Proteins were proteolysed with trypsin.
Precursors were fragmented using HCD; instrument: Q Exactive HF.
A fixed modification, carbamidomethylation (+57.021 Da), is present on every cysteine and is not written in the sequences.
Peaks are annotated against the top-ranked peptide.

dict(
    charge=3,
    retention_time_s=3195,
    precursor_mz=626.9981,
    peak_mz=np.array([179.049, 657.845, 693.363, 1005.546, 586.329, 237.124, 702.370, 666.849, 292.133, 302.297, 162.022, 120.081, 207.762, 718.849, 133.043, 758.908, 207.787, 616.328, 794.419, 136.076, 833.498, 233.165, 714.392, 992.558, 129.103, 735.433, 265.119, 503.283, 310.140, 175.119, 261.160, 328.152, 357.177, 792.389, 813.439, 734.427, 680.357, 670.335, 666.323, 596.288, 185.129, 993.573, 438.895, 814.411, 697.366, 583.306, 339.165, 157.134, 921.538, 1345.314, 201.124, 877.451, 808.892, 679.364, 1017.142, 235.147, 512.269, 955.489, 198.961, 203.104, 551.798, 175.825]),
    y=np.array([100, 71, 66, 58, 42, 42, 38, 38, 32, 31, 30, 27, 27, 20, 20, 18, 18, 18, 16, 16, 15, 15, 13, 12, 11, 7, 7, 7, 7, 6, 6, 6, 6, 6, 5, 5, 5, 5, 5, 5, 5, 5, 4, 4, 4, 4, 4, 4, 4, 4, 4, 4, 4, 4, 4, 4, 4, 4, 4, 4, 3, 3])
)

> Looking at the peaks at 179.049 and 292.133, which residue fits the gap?
The residue matching the gap of 113.084 is leucine or isoleucine (L/I), residue mass 113.084.

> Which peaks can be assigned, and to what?
imm. C(cam) = 133.043 | int. AL-CO = 157.134 | y1 = 179.049 | int. AL = 185.129 | y2 = 292.133 | int. PET-H2O = 310.140 | int. PET = 328.152 | b9++ = 503.283 | int. PETAL = 512.269 | b10++ = 551.798 | int. PETALA = 583.306 | b11++ = 616.328 | b12-H2O++ = 657.845 | b12++ = 666.849 | b13-H2O++ = 693.363 | b13++ = 702.370 | b6 = 734.427 | b14++ = 758.908 | b15++ = 794.419 | b7 = 833.498 | b9 = 1005.546

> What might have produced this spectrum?
LVHRDIVGDPETALALC, 99%